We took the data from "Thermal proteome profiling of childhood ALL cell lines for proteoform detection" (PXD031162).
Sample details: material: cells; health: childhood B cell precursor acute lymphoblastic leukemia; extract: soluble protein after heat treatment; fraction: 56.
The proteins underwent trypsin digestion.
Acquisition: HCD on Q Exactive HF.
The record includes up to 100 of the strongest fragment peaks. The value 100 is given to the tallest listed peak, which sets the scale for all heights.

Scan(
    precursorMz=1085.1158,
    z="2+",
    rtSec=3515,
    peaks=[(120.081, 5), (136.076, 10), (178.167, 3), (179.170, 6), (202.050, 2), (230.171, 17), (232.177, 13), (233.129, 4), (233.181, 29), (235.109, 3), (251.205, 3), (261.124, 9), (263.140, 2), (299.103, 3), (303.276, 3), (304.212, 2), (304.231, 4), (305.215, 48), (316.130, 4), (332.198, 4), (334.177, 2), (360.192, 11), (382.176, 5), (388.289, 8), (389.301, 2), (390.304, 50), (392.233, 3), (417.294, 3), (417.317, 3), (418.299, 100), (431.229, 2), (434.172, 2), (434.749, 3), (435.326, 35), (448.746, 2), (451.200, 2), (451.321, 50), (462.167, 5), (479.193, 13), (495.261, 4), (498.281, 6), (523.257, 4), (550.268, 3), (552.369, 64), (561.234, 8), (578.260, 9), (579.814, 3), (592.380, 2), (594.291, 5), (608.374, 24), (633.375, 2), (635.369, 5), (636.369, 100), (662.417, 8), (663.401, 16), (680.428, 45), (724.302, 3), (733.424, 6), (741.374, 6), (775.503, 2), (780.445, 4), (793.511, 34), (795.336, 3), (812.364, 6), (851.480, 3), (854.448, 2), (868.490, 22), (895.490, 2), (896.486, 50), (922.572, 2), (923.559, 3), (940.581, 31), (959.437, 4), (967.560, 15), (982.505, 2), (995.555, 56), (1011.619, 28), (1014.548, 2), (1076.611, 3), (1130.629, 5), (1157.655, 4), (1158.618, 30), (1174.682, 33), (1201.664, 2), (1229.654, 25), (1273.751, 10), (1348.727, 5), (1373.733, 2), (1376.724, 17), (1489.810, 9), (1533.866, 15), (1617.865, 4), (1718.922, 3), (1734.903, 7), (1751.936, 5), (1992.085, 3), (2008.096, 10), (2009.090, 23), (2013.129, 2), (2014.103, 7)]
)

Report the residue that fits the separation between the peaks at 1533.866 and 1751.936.
With a residue mass of 218.069, tryptophan (W) with dioxidation matches the gap of 218.070.

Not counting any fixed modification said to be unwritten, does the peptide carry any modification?
Yes; a TMTpro tag on the N-terminus, dioxidation on W2 and a TMTpro tag on K12.

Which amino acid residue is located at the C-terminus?
Lysine, written K.

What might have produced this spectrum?
[TMTpro]-IW[Dioxidation]PYVYAFLQTK[TMTpro] (prob. 90%)

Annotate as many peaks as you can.
120.081 -> immonium F, 136.076 -> immonium Y, 233.129 -> int. PY-CO, 235.109 -> int. YA, 261.124 -> int. PY, 263.140 -> int. YV, 305.215 -> intact tag, 316.130 -> int. W[Dioxidation]P, 332.198 -> int. AFL, 334.177 -> int. VYA, 360.192 -> int. PYV, 382.176 -> int. YAF, 390.304 -> a1, 418.299 -> b1, 451.321 -> y1, 479.193 -> int. W[Dioxidation]PY, 495.261 -> int. YAFL, 523.257 -> int. PYVY, 552.369 -> y2, 578.260 -> int. W[Dioxidation]PYV, 594.291 -> int. PYVYA, 608.374 -> a2, 636.369 -> b2, 662.417 -> y3-H2O, 663.401 -> y3-NH3, 680.428 -> y3, 733.424 -> b3, 775.503 -> y4-H2O, 793.511 -> y4, 868.490 -> a4, 896.486 -> b4, 922.572 -> y5-H2O, 923.559 -> y5-NH3, 940.581 -> y5, 967.560 -> a5, 995.555 -> b5, 1011.619 -> y6, 1076.611 -> precursor-NH3++, 1130.629 -> a6, 1157.655 -> y7-NH3, 1158.618 -> b6, 1174.682 -> y7, 1201.664 -> a7, 1229.654 -> b7, 1273.751 -> y8, 1348.727 -> a8, 1376.724 -> b8, 1489.810 -> b9, 1533.866 -> y10, 1617.865 -> b10, 1718.922 -> b11, 1734.903 -> y11-NH3, 1751.936 -> y11

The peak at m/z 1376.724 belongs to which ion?
Identity of m/z 1376.724: b8 - the first 8 residues (IWPYVYAF), charge 1+.

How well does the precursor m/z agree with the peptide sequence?
We calculate m/z 1085.1156, so the error is +0.2 ppm.